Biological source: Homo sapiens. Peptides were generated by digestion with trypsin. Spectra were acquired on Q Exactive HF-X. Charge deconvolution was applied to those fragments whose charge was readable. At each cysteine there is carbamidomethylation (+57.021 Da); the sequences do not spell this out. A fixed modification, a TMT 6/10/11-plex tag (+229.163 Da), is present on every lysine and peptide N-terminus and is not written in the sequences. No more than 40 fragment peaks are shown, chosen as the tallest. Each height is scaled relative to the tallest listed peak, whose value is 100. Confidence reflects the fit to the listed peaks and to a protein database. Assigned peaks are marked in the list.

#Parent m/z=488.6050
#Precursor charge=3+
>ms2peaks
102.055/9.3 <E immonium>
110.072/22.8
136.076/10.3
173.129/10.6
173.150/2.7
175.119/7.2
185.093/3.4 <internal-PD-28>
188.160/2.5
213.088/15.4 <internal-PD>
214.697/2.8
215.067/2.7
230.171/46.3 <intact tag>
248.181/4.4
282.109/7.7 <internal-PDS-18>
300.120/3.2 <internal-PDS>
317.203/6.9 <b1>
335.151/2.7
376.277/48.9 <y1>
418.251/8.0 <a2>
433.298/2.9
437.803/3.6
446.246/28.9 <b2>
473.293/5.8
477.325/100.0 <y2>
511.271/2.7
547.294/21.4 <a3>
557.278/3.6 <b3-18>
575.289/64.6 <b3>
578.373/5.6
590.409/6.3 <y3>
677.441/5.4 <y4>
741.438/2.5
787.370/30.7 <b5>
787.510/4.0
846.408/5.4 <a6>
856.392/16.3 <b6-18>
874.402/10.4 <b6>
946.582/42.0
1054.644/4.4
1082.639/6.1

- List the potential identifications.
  {"SEEPDSITK": "confident"}

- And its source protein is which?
  E3 SUMO-protein ligase RanBP2 (RANBP2, P49792), residues 2793 to 2801.

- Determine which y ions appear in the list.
  y1, y2, y3 and y4.

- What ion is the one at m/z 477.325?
  Peak at m/z 477.325, assigned y2: the last 2 residues (TK), charge 1+.

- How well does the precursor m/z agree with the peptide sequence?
  With a calculated m/z of 488.6046, the error comes to +0.7 ppm.